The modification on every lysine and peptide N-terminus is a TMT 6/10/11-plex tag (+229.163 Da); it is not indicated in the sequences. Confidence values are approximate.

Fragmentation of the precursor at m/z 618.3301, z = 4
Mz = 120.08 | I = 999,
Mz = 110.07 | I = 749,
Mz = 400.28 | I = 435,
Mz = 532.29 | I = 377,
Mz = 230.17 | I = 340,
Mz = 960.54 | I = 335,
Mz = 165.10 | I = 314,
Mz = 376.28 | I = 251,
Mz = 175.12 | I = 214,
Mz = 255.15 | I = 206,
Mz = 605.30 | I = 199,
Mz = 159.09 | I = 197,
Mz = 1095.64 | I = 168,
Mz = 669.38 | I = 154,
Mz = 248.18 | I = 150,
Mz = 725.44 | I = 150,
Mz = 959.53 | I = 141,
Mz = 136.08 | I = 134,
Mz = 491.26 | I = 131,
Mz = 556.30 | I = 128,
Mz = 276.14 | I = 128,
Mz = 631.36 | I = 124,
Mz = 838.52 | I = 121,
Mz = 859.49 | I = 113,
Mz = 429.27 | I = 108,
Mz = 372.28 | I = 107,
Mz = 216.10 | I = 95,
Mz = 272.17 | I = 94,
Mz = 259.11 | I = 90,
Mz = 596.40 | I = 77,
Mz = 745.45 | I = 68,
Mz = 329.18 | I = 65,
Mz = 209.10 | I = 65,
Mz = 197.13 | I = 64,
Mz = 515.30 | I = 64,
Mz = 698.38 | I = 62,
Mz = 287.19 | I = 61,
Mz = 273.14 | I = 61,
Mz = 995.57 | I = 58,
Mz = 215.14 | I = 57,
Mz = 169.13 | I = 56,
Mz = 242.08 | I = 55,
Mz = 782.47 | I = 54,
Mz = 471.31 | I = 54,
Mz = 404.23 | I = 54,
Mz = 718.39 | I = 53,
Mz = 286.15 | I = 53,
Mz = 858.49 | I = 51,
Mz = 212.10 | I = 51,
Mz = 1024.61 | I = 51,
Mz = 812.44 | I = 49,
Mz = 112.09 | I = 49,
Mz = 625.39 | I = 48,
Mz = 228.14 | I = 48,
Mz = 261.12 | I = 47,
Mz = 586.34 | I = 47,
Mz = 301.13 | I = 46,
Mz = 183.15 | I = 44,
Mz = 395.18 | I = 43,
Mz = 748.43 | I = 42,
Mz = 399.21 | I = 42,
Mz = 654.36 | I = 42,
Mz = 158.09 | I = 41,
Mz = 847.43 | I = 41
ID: GIPVELWAHYVEELNSTQR
Reliability: 99%
Elemental formula: C109[13C]4H173N28[15N]O33
Error: +2.3 ppm
Backbone bonds with an ion: 14 of 18
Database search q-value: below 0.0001
Organism: Homo sapiens
Stretches of unproven order: P3-V4, H9-Y10, V11-E12, T17-Q18
Marked peaks: imm(H) = 110.07, imm(R-NH3) = 112.09, imm(Y) = 136.08, y1-NH3 = 158.09, imm(W) = 159.09, y1 = 175.12, cleaved tag = 230.17, y2-NH3 = 286.15, b1 = 287.19, a2 = 372.28, int. WAH = 395.18, b2 = 400.28, y3 = 404.23, y4 = 491.26, b4 = 596.40, y5 = 605.30, b10^2 = 698.38, y6 = 718.39, b5 = 725.44, b12^2 = 812.44, b6 = 838.52, y7 = 847.43, b7 = 1024.61, b8 = 1095.64

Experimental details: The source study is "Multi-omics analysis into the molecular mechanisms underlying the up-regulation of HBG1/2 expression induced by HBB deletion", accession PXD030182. Sample from Homo sapiens. The protease used was trypsin. Note that the data were acquired on LTQ Orbitrap with HCD fragmentation.